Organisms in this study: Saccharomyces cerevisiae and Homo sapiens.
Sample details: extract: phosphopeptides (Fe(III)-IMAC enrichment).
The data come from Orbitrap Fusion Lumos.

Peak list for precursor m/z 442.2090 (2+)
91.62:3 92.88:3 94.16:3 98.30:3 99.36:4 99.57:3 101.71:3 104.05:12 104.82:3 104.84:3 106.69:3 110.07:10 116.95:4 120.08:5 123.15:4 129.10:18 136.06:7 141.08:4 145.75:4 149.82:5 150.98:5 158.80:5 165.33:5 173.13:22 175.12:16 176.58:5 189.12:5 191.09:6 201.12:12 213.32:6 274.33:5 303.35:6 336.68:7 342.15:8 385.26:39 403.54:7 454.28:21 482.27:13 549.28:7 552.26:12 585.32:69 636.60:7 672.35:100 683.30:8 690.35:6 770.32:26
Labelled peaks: 104.05 imm. M, 173.13 a2, 175.12 y1, 201.12 b2, 336.68 y6-H3PO4^2, 342.15 y5^2, 385.26 y3, 454.28 y4-H3PO4, 552.26 y4, 585.32 y5-H3PO4, 672.35 y6-H3PO4, 683.30 y5, 770.32 y6
Candidate sequences: {"LSMS(ph)PLR": "99%"}
Theoretical neutral mass: 882.4034 Da
Precursor error: +0.0 ppm
Intensity explained: 66%